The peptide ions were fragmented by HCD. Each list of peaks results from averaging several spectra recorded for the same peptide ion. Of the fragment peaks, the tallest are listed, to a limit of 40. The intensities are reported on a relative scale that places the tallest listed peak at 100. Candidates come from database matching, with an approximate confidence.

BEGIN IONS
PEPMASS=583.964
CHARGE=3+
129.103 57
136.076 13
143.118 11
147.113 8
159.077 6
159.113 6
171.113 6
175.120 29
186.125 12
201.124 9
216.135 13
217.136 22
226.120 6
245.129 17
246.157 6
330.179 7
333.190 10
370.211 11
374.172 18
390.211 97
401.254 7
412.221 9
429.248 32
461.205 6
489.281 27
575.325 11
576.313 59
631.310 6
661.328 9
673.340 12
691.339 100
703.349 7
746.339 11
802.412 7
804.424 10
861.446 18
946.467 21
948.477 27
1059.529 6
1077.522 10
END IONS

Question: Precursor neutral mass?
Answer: (m/z − 1.00728) × 3 = 1748.870 Da.

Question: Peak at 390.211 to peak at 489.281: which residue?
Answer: For a gap of 99.070, the match is valine (V), with residue mass 99.068.

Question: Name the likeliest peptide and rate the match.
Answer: SKNVPFESGIDSVGSAR (99%)

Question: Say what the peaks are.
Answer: 143.118 is int(GI-CO); 159.077 is int(SA); 171.113 is int(GI); 175.120 is y1+; 216.135 is b2+; 217.136 is int(PF-CO); 245.129 is int(PF); 246.157 is y2+; 330.179 is b3+; 333.190 is y3+; 374.172 is int(PFE); 390.211 is y4+; 401.254 is a4+; 412.221 is b4-NH3+; 429.248 is b4+; 461.205 is int(PFES); 489.281 is y5+; 576.313 is y6+; 631.310 is b12++; 661.328 is y13++; 691.339 is y7+; 802.412 is b7+; 804.424 is y8+; 861.446 is y9+; 946.467 is b9+; 948.477 is y10+; 1077.522 is y11+

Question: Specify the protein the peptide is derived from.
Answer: NADH-quinone oxidoreductase subunit A (nuoA, P0AFC3), residues 45 to 61.